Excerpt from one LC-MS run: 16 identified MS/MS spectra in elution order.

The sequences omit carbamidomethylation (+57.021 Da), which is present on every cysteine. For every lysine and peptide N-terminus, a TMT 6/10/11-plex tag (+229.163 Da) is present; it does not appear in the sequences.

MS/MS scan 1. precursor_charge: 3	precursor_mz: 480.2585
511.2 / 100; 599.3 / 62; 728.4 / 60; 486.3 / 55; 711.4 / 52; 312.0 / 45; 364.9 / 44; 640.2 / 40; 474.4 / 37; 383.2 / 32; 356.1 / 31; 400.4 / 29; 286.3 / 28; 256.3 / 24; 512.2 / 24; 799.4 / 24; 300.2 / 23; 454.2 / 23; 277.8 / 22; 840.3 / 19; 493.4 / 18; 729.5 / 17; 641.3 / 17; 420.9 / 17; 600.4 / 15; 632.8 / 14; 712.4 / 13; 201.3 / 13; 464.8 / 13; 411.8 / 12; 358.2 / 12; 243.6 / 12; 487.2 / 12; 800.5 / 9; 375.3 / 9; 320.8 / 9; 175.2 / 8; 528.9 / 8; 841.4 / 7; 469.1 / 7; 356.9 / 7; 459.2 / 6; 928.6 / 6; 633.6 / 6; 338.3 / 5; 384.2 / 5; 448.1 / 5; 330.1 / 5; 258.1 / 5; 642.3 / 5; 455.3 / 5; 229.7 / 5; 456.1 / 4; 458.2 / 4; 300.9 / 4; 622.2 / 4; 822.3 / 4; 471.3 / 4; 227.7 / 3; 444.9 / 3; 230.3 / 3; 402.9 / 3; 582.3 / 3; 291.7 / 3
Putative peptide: QQIEAEGAAHR
Estimated confidence: very high
Peak assignments:
mz,ion
175.2,y1
383.2,y3
454.2,y4
227.7,y4++
511.2,y5
256.3,y5++
640.2,y6
320.8,y6++
711.4,y7
356.1,y7++
840.3,y8
420.9,y8++
358.2,b1
486.3,b2
599.3,b3
300.2,b3++
728.4,b4
364.9,b4++
799.4,b5
400.4,b5++
928.6,b6
464.8,b6++
493.4,b7++
528.9,b8++
632.8,b10++
822.3,y8-H2O
411.8,y8-H2O++
582.3,b3-NH3
330.1,a1
458.2,a2
474.4,precursor-H2O+++
384.2,y3 iso1
455.3,y4 iso1
487.2,b2 iso1
512.2,y5 iso1
600.4,b3 iso1
641.3,y6 iso1
712.4,y7 iso1
729.5,b4 iso1
800.5,b5 iso1
841.4,y8 iso1

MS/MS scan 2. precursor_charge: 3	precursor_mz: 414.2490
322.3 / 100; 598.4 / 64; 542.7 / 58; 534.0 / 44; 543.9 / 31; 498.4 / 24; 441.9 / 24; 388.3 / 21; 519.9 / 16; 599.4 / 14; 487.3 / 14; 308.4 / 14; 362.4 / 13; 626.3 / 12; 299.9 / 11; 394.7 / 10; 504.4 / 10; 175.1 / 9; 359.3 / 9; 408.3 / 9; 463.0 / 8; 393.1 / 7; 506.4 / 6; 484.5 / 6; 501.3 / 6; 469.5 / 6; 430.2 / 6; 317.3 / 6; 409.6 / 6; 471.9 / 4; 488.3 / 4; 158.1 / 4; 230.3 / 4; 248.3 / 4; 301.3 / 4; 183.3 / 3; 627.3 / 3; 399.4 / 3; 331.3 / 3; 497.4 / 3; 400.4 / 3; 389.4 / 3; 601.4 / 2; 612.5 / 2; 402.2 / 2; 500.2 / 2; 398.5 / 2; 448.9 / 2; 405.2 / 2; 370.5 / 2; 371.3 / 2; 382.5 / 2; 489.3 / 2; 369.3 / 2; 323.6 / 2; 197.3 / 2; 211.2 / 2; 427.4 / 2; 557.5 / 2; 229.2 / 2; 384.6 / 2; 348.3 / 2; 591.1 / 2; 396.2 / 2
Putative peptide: EAGRPLAAAR
Estimated confidence: very high
Peak assignments:
mz,ion
175.1,y1
317.3,y3
388.3,y4
501.3,y5
598.4,y6
299.9,y6++
441.9,y9++
359.3,b1
430.2,b2
487.3,b3
322.3,b4++
498.4,b8++
534.0,b9++
158.1,y1-NH3
331.3,a1
408.3,precursor-H2O+++
389.4,y4 iso1
488.3,b3 iso1
599.4,y6 iso1

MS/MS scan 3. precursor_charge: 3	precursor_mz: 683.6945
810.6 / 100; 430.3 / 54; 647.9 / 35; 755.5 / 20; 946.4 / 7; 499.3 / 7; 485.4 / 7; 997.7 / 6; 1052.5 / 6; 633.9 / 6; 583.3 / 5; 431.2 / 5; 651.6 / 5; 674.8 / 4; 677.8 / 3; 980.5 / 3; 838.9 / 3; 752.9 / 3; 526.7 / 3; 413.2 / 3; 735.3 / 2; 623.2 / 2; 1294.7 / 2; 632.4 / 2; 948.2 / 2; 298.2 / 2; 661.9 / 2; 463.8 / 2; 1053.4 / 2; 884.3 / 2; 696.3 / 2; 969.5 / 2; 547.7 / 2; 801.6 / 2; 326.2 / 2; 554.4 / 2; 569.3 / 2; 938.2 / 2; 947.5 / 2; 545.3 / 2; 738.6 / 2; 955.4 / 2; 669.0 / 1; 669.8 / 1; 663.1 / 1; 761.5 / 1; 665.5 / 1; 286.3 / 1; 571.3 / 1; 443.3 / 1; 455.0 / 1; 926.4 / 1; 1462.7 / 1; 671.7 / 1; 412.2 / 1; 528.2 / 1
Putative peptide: GRQPGSGGAPAEPLDGPTR
Estimated confidence: very high
Peak assignments:
mz,ion
430.3,y4
755.5,y7
1052.5,y10
526.7,y10++
463.8,b8++
997.7,b9
499.3,b9++
583.3,b11++
1294.7,b12
647.9,b12++
696.3,b13++
752.9,b14++
810.6,b15++
838.9,b16++
413.2,y4-NH3
677.8,precursor-H2O+++
431.2,y4 iso1
1053.4,y10 iso1

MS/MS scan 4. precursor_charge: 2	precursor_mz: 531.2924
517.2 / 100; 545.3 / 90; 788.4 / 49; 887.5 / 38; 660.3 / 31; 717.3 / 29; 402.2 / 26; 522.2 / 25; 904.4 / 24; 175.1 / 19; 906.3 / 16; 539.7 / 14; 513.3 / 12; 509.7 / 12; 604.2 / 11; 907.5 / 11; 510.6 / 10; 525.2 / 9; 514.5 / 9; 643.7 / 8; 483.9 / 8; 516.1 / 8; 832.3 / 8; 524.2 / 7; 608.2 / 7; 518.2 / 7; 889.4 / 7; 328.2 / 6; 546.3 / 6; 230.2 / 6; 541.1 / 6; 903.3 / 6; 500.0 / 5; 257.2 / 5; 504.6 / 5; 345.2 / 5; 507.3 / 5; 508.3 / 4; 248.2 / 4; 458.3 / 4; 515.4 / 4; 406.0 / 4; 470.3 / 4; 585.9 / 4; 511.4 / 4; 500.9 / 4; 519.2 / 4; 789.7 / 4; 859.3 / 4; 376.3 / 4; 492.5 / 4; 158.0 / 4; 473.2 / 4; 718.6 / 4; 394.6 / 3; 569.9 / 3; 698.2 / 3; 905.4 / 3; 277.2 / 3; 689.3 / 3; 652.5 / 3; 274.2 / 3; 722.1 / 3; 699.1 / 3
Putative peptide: GDDSIAVR
Estimated confidence: very high
Peak assignments:
mz,ion
175.1,y1
274.2,y2
345.2,y3
458.3,y4
545.3,y5
660.3,y6
402.2,b2
517.2,b3
604.2,b4
717.3,b5
788.4,b6
887.5,b7
257.2,y2-NH3
328.2,y3-NH3
689.3,a5
522.2,precursor-H2O++
518.2,b3 iso1
546.3,y5 iso1

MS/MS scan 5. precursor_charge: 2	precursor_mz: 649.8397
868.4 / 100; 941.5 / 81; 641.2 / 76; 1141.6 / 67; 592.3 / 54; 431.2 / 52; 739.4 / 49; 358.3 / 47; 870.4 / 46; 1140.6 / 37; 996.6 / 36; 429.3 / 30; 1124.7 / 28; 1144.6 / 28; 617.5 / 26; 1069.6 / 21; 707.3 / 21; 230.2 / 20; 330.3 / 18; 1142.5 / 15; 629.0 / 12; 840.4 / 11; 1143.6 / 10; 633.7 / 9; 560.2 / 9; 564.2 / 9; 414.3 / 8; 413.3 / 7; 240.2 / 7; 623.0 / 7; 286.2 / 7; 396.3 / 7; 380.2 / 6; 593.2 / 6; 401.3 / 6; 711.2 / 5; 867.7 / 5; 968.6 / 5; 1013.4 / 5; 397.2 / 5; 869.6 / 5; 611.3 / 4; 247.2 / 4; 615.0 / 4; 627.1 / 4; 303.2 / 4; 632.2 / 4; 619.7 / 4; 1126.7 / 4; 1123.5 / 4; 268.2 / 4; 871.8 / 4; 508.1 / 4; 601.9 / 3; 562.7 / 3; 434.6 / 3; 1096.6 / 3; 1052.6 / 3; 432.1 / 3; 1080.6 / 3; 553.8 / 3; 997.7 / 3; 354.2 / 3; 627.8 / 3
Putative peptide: QAYFEQQR
Estimated confidence: very high
Peak assignments:
mz,ion
303.2,y2
431.2,y3
560.2,y4
707.3,y5
354.2,y5++
870.4,y6
941.5,y7
358.3,b1
429.3,b2
592.3,b3
739.4,b4
868.4,b5
996.6,b6
1124.7,b7
286.2,y2-NH3
413.3,y3-H2O
414.3,y3-NH3
330.3,a1
401.3,a2
564.2,a3
840.4,a5
1096.6,a7
641.2,precursor-H2O++
432.1,y3 iso1
593.2,b3 iso1
869.6,b5 iso1
997.7,b6 iso1

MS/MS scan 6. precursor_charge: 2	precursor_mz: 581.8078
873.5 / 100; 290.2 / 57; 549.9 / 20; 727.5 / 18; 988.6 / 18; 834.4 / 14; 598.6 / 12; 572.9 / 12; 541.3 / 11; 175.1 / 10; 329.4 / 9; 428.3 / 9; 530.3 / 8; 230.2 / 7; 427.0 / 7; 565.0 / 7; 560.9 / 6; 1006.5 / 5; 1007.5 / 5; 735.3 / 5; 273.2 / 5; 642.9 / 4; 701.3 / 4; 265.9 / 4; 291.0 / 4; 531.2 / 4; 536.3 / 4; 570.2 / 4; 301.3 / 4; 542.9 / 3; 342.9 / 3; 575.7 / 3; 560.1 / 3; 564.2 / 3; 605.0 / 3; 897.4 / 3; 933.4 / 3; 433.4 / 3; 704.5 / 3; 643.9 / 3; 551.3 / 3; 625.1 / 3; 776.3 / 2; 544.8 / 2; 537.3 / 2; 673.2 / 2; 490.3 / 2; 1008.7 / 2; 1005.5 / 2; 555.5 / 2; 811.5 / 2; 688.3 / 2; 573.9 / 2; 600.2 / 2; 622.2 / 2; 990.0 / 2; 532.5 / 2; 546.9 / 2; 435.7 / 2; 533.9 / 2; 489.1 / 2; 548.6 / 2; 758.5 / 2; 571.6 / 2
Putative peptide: VVLCGDDR
Estimated confidence: very high
Peak assignments:
mz,ion
175.1,y1
290.2,y2
735.3,y6
834.4,y7
329.4,b1
428.3,b2
541.3,b3
701.3,b4
758.5,b5
873.5,b6
988.6,b7
273.2,y2-NH3
301.3,a1
572.9,precursor-H2O++

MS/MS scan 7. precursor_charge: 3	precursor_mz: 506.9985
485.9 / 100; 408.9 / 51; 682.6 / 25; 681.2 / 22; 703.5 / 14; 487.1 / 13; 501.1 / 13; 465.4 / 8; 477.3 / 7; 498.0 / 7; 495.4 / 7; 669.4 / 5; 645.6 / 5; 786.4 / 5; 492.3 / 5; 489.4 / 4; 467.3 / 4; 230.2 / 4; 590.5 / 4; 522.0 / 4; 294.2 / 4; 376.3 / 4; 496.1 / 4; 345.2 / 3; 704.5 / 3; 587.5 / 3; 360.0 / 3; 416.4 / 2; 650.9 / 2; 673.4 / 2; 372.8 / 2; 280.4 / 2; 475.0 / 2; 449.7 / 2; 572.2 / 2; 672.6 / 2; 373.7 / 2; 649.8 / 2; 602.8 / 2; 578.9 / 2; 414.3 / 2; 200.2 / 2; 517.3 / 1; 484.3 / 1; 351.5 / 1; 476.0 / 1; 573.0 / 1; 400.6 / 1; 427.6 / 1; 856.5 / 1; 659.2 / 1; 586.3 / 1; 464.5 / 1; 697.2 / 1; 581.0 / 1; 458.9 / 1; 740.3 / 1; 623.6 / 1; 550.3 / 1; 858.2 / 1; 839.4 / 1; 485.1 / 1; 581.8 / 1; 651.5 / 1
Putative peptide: KNDLITK
Estimated confidence: very high
Peak assignments:
mz,ion
376.3,y1
477.3,y2
590.5,y3
703.5,y4
587.5,b1
294.2,b1++
408.9,b3++
465.4,b4++
522.0,b5++
673.4,a2
501.1,precursor-H2O+++
704.5,y4 iso1

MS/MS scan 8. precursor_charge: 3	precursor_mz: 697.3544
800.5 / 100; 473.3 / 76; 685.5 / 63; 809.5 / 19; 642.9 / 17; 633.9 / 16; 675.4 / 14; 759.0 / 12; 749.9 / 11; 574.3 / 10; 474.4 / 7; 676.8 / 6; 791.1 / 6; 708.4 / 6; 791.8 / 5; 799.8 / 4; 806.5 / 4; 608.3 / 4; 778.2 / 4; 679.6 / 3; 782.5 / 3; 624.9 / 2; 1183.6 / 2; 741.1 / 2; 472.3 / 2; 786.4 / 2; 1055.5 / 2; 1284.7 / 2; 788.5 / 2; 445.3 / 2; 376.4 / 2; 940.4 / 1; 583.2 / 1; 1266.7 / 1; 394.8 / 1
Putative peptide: GASYSSGTDQTMTTPK
Estimated confidence: very high
Peak assignments:
mz,ion
473.3,y2
574.3,y3
675.4,y4
806.5,y5
445.3,b3
608.3,b4
782.5,b6
940.4,b8
1055.5,b9
1183.6,b10
1284.7,b11
642.9,b11++
708.4,b12++
759.0,b13++
809.5,b14++
633.9,b11-H2O++
749.9,b13-H2O++
800.5,b14-H2O++
474.4,y2 iso1

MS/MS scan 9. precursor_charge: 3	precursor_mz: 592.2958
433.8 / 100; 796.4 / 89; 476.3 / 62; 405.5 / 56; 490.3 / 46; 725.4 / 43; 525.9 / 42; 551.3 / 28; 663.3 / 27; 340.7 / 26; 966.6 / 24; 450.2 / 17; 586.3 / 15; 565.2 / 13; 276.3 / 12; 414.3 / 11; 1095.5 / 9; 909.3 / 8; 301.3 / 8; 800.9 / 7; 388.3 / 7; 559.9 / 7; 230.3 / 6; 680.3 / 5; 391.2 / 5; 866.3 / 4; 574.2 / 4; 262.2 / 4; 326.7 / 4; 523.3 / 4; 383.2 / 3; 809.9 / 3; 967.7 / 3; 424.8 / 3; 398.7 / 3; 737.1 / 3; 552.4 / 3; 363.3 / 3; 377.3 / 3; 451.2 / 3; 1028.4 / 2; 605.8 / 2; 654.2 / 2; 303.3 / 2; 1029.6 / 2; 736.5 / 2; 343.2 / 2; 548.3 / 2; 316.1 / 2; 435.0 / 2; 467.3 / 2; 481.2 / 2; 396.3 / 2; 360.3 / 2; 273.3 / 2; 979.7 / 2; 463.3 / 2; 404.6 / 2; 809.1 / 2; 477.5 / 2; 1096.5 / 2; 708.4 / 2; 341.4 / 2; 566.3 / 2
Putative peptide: IAHEEGIACDFQR
Estimated confidence: very high
Peak assignments:
mz,ion
303.3,y2
450.2,y3
565.2,y4
725.4,y5
796.4,y6
398.7,y6++
909.3,y7
966.6,y8
1095.5,y9
343.2,b1
414.3,b2
551.3,b3
276.3,b3++
680.3,b4
340.7,b4++
405.5,b5++
866.3,b6
433.8,b6++
979.7,b7
490.3,b7++
525.9,b8++
605.8,b9++
663.3,b10++
800.9,b12++
523.3,a3
586.3,precursor-H2O+++
451.2,y3 iso1
552.4,b3 iso1
566.3,y4 iso1
967.7,y8 iso1
1096.5,y9 iso1

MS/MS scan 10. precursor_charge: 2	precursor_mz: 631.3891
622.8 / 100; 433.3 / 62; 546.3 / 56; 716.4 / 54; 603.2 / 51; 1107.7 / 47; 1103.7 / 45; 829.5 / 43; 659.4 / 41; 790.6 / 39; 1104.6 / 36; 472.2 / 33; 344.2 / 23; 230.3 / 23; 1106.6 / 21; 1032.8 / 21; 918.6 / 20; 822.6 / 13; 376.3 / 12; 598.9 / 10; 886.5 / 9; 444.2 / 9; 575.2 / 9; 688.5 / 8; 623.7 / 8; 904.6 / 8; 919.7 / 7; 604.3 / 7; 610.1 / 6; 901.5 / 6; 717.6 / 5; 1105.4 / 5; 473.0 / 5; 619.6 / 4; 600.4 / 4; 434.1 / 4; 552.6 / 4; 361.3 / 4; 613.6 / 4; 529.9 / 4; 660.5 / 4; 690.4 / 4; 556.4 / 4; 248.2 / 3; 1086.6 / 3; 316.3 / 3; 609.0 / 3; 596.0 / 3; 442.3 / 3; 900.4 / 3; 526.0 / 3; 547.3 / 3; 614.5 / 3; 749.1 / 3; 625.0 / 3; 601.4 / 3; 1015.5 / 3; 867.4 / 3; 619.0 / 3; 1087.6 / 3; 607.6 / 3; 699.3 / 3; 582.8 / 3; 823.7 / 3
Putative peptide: NQMIIGK
Estimated confidence: very high
Peak assignments:
mz,ion
376.3,y1
433.3,y2
546.3,y3
659.4,y4
790.6,y5
918.6,y6
344.2,b1
472.2,b2
603.2,b3
716.4,b4
829.5,b5
886.5,b6
901.5,y6-NH3
699.3,b4-NH3
316.3,a1
444.2,a2
575.2,a3
622.8,precursor-H2O++
473.0,b2 iso1
547.3,y3 iso1
604.3,b3 iso1
660.5,y4 iso1
717.6,b4 iso1
919.7,y6 iso1

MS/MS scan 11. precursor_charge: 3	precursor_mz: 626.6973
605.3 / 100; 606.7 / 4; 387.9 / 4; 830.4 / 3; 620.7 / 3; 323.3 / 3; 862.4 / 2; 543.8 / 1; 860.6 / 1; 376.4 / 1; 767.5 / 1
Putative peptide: DIIGM[Oxidation]TLDEIRK
Estimated confidence: high
Peak assignments:
mz,ion
376.4,y1
323.3,y3++
387.9,y4++
620.7,precursor-H2O+++

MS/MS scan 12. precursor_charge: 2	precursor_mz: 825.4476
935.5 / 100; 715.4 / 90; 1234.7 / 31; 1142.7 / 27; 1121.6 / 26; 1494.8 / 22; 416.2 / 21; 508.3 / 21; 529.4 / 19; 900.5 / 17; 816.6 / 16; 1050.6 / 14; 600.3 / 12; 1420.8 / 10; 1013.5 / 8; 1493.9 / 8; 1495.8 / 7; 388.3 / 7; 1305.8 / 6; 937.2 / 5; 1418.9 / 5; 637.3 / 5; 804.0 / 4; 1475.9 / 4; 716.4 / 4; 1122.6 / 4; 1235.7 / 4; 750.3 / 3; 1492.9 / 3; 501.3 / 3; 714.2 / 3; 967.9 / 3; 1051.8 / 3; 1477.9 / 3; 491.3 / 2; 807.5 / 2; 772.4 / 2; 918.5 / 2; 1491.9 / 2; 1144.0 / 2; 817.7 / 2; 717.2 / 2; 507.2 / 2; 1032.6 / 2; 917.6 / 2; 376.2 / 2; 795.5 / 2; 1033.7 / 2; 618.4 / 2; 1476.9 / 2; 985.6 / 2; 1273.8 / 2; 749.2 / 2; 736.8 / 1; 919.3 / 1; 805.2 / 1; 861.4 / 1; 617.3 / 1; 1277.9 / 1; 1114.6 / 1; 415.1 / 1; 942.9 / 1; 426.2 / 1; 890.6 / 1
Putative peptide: WLADGQIEYLGR
Estimated confidence: very high
Peak assignments:
mz,ion
508.3,y4
637.3,y5
750.3,y6
935.5,y8
1050.6,y9
1121.6,y10
1234.7,y11
416.2,b1
529.4,b2
600.3,b3
715.4,b4
772.4,b5
900.5,b6
1013.5,b7
1142.7,b8
1305.8,b9
1418.9,b10
1475.9,b11
491.3,y4-NH3
918.5,y8-NH3
388.3,a1
501.3,a2
816.6,precursor-H2O++
716.4,b4 iso1
919.3,y8-NH3 iso1
1051.8,y9 iso1
1122.6,y10 iso1
1235.7,y11 iso1
1476.9,b11 iso1

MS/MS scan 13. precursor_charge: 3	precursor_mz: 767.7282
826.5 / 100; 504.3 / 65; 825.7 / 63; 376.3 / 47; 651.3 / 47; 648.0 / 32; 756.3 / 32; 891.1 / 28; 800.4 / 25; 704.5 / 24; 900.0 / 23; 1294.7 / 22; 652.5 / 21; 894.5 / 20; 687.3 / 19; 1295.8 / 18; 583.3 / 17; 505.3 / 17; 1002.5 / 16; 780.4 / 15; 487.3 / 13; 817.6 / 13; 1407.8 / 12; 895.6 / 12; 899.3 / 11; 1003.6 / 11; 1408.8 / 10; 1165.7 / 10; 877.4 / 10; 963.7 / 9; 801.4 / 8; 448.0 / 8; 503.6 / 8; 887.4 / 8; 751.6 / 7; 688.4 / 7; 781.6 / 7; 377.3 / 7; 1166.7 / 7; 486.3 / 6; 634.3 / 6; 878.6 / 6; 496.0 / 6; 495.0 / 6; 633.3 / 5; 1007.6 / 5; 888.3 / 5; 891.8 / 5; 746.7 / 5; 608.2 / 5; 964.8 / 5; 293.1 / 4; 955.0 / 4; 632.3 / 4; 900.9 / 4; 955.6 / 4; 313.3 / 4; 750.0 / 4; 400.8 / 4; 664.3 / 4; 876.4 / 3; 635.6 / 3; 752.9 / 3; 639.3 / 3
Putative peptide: DGDGILSDYELNEFQK
Estimated confidence: very high
Peak assignments:
mz,ion
376.3,y1
504.3,y2
651.3,y3
780.4,y4
894.5,y5
448.0,y5++
1007.6,y6
751.6,y10++
687.3,b5
800.4,b6
887.4,b7
1002.5,b8
1165.7,b9
583.3,b9++
1294.7,b10
648.0,b10++
1407.8,b11
704.5,b11++
825.7,b13++
899.3,b14++
963.7,b15++
486.3,y2-H2O
487.3,y2-NH3
633.3,y3-H2O
876.4,y5-H2O
877.4,y5-NH3
377.3,y1 iso1
505.3,y2 iso1
652.5,y3 iso1
688.4,b5 iso1
781.6,y4 iso1
801.4,b6 iso1
888.3,b7 iso1
895.6,y5 iso1
1003.6,b8 iso1
1166.7,b9 iso1
1295.8,b10 iso1
1408.8,b11 iso1

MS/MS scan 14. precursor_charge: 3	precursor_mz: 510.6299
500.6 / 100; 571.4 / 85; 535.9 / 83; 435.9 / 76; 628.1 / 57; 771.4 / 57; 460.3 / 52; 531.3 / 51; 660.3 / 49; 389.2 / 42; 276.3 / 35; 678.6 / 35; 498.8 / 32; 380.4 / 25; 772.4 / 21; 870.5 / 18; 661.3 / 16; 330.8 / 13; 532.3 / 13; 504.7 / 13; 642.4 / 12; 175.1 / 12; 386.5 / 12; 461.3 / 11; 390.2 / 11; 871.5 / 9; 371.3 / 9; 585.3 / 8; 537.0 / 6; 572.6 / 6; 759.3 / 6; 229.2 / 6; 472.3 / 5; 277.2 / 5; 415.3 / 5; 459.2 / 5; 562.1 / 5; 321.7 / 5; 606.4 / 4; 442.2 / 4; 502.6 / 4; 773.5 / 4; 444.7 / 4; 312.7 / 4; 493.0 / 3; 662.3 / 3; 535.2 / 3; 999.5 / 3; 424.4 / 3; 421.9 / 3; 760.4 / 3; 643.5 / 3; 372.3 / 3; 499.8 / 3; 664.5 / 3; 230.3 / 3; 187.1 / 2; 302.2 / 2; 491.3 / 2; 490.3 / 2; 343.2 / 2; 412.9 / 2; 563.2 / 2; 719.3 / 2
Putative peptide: IELGEVEAALTR
Estimated confidence: very high
Peak assignments:
mz,ion
175.1,y1
276.3,y2
389.2,y3
460.3,y4
531.3,y5
660.3,y6
330.8,y6++
759.3,y7
380.4,y7++
444.7,y8++
343.2,b1
472.3,b2
642.4,b4
771.4,b5
386.5,b5++
870.5,b6
435.9,b6++
999.5,b7
500.6,b7++
535.9,b8++
571.4,b9++
628.1,b10++
678.6,b11++
442.2,y4-H2O
491.3,b7-H2O++
371.3,y7-H2O++ or y3-H2O
585.3,b3 or y11-H2O++
504.7,precursor-H2O+++
390.2,y3 iso1
461.3,y4 iso1
532.3,y5 iso1
643.5,b4 iso1
661.3,y6 iso1
760.4,y7 iso1
772.4,b5 iso1
871.5,b6 iso1

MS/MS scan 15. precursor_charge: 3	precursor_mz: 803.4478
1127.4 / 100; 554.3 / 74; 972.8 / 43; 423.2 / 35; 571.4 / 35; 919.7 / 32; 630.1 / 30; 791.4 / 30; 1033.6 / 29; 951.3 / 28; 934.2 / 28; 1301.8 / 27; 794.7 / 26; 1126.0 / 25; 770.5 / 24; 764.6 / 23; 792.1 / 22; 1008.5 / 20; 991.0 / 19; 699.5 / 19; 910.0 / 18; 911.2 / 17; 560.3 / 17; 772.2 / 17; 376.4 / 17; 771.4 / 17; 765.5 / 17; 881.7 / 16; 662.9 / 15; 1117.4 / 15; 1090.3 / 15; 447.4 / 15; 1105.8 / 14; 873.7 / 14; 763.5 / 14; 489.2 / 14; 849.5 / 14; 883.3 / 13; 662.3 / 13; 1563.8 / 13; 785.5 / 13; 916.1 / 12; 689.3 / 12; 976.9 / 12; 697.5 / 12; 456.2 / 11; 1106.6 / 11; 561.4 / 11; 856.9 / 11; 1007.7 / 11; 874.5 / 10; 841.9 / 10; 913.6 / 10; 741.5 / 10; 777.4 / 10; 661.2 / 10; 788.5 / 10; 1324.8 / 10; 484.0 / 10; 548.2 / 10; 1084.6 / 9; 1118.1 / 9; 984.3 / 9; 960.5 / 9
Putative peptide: LLDQAITMADFDEAIKR
Estimated confidence: very high
Peak assignments:
mz,ion
423.2,y5++
960.5,y6
554.3,y7++
763.5,y11++
919.7,y14++
976.9,y15++
1033.6,y16++
456.2,b2
571.4,b3
699.5,b4
770.5,b5
1301.8,b10
1563.8,b12
1118.1,b16++

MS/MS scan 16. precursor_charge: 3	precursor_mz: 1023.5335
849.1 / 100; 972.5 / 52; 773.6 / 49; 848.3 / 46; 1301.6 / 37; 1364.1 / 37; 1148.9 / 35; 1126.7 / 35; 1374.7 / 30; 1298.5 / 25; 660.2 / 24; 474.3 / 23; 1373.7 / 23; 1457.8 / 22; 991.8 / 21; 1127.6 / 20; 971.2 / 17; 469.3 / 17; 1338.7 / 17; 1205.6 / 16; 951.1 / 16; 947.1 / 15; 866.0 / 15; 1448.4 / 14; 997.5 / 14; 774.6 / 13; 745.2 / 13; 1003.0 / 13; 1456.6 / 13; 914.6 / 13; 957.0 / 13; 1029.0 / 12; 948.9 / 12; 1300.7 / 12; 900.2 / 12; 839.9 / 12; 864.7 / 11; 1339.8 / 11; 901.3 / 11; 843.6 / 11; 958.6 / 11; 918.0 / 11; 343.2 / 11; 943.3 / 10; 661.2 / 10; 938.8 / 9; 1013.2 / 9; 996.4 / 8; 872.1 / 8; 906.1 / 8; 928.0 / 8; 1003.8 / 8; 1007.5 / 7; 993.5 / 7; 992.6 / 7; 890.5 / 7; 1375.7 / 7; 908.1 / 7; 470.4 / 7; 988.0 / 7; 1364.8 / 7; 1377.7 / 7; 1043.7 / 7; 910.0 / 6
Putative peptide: IMWLPSEATDKPDLLGTTGDYMR
Estimated confidence: very high
Peak assignments:
mz,ion
469.3,y3
843.6,y7
900.2,y8
1126.7,y10
1338.7,y12
848.3,y13++
957.0,y15++
1148.9,y19++
1298.5,y21++
1364.1,y22++
343.2,b1
474.3,b2
773.6,b4
1373.7,b10
914.6,b12++
1029.0,b14++
1300.7,b20++
996.4,y9-NH3
866.0,b11++ or y21+++
470.4,y3 iso1
774.6,b4 iso1
1127.6,y10 iso1
1339.8,y12 iso1

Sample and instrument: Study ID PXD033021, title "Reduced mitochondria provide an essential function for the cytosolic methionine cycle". The sample was sourced from Paratrimastix pyriformis. Sample conditions: material: cells; tmt channels: differential centrifugation subcellular fractions (LOPIT). For digestion, trypsin was used. MS/MS on Orbitrap Fusion, fragmentation by CID. Expect fragment mass errors of up to 0.5 m/z.